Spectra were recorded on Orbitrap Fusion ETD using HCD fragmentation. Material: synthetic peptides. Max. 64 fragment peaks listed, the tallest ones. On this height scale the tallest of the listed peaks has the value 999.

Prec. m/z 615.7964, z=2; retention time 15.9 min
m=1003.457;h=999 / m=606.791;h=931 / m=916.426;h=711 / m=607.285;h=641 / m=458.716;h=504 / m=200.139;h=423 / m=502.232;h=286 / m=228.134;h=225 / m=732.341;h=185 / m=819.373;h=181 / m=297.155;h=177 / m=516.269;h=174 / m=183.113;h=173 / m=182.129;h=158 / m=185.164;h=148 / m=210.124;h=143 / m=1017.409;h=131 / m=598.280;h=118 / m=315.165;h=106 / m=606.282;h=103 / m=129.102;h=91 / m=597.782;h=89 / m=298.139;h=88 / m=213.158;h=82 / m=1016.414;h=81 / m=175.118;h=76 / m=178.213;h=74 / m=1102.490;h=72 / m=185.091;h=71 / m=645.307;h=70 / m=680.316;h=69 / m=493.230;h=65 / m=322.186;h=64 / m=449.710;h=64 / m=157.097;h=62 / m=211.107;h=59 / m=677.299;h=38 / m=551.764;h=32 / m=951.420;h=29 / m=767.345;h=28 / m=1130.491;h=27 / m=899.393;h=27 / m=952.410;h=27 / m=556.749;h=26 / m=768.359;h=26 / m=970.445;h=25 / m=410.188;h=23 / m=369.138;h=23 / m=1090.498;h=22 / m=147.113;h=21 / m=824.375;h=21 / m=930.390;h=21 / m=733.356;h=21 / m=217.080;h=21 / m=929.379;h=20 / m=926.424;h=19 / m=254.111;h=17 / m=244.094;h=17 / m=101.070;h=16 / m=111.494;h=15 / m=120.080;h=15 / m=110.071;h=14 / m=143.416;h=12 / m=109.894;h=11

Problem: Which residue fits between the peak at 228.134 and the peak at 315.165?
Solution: The spacing of 87.031 matches serine (S), whose residue mass is 87.032.

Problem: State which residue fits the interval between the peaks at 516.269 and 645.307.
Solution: Difference 129.038, in line with glutamate (E) (residue mass 129.043).

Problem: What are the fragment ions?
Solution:
  175.118 y(1)
  322.186 y(2)
  516.269 y(4)
  645.307 y(5)
  732.341 y(6)
  819.373 y(7)
  410.188 y(7)++
  916.426 y(8)
  458.716 y(8)++
  1003.457 y(9)
  502.232 y(9)++
  551.764 y(10)++
  228.134 b(2)
  315.165 b(3)
  899.393 y(8)-NH3
  449.710 y(8)-H2O++
  493.230 y(9)-H2O++
  210.124 b(2)-H2O
  211.107 b(2)-NH3
  297.155 b(3)-H2O
  298.139 b(3)-NH3
  101.070 a(1)
  200.139 a(2)
  606.791 precursor-H2O++
  607.285 precursor-NH3++
  157.097 internal SP-CO
  185.091 internal SP
  217.080 internal SE
  110.071 imm(H)
  120.080 imm(F)
  733.356 y(6) isotope

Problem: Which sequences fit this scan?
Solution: QVSPSSEGHFR
Estimated confidence: 0.99